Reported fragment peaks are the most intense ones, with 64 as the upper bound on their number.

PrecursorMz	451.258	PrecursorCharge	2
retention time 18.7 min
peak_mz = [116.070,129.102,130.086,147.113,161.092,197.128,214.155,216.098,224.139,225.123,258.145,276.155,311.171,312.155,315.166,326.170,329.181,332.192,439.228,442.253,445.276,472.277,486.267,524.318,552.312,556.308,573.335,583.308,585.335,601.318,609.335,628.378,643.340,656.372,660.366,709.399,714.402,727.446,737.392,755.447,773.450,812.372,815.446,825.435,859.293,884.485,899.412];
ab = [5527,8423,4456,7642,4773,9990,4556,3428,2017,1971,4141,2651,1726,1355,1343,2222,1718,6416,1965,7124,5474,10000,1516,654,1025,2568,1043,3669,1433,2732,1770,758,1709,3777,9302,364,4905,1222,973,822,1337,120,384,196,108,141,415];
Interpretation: QLSQLGQK
Estimated probability: 99%
Calculated mass: 900.5029 Da | Intensity explained: 59% | From protein: Sec1 family domain-containing protein 1 (SCFD1, Q8WVM8) | Location: 635-642 | Protein's organism: Homo sapiens | Neutral mass: 900.501 Da
Ion assignments: {"147.113": "y1", "332.192": "y3", "445.276": "y4", "573.335": "y5", "660.366": "y6", "773.450": "y7", "329.181": "b3", "129.102": "y1-H2O", "130.086": "y1-NH3", "258.145": "y2-NH3", "315.166": "y3-NH3", "556.308": "y5-NH3", "643.340": "y6-NH3", "755.447": "y7-H2O", "224.139": "b2-H2O", "225.123": "b2-NH3", "311.171": "b3-H2O", "312.155": "b3-NH3", "439.228": "b4-H2O", "552.312": "b5-H2O", "609.335": "b6-H2O", "737.392": "b7-H2O", "214.155": "a2", "442.253": "prec-H2O²⁺", "216.098": "SQ internal"}

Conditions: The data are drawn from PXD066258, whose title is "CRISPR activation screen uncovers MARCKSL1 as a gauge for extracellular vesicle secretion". Organism: Homo sapiens. Proteins were proteolysed with trypsin. MS2 fragmentation method: HCD.